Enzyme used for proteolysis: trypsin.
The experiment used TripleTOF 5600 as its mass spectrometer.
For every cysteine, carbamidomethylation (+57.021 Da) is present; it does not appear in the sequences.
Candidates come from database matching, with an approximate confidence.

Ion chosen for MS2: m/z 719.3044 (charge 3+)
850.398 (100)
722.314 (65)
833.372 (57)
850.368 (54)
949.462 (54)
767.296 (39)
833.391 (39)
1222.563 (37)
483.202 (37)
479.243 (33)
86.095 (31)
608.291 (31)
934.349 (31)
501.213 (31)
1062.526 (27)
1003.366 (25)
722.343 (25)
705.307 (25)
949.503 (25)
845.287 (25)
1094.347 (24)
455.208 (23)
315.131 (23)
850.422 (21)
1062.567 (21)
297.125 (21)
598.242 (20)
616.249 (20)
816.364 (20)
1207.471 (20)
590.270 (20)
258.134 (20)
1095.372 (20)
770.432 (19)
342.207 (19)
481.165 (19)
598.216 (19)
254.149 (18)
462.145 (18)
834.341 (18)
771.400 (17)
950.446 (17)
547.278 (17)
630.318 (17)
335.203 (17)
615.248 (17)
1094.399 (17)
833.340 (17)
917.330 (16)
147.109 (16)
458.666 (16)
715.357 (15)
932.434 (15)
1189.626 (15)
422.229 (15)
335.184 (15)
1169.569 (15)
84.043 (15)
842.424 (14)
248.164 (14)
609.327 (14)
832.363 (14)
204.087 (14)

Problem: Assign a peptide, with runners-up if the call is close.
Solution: EGQWDCSACLVQNEGSSTK, probability 0.99

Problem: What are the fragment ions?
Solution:
* 86.095 = Imm-L/I
* 248.164 = y2
* 297.125 = b3-H2O
* 315.131 = b3
* 422.229 = y4
* 462.145 = internal-WDC
* 479.243 = y5
* 483.202 = b4-H2O
* 501.213 = b4
* 590.270 = y6-H2O
* 598.216 = b5-H2O
* 608.291 = y6
* 616.249 = b5
* 705.307 = y7-NH3
* 722.343 = y7
* 832.363 = y8-H2O
* 833.372 = y8-NH3
* 845.287 = b7-H2O
* 850.398 = y8
* 917.330 = b8-NH3
* 932.434 = y9-NH3
* 934.349 = b8
* 949.462 = y9
* 1062.526 = y10
* 1094.347 = b9
* 1207.471 = b10
* 1222.563 = y11

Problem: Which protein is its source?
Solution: E3 SUMO-protein ligase RanBP2 (RANBP2, P49792), residues 1480 to 1498.

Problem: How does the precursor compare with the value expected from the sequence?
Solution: -1.5 ppm, based on a calculated m/z of 719.3055.

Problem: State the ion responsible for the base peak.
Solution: Identity of m/z 850.398: y8 - the last 8 residues (QNEGSSTK), charge 1+.

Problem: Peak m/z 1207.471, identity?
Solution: That peak, m/z 1207.471, is b10: the first 10 residues (EGQWDCSACL), charge 1+.